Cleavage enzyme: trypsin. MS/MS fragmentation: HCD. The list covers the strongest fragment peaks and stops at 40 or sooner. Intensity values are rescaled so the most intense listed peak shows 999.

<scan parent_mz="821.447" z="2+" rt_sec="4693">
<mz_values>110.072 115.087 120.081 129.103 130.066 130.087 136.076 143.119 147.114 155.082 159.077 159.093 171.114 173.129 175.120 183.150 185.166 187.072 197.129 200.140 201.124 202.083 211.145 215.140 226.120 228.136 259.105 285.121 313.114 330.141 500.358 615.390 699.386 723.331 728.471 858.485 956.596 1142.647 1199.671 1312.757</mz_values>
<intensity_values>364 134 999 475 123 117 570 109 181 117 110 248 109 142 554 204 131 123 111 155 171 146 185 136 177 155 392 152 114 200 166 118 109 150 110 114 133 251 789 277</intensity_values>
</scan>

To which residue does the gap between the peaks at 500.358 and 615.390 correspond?
Spacing 115.032 -> aspartate (D), residue mass 115.027.

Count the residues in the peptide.
Number of residues: 16.

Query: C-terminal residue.
R (arginine).

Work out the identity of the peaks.
  175.120 y1 +R
  500.358 y4 +VLL
  615.390 y5 +D
  728.471 y6 +I
  1142.647 y10
  1199.671 y11 +G
  1312.757 y12 +L
  202.083 b2 +SN
  259.105 b3 +G
  330.141 b4 +A
  313.114 b4-NH3
  228.136 int. LGG

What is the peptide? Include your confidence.
SNGALGGEDLIDVLLR (firm)

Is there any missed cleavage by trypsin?
Count: 0.

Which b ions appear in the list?
b2, b3 and b4.

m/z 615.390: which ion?
The peak at m/z 615.390 belongs to y5, i.e. the last 5 residues (DVLLR), charge 1+.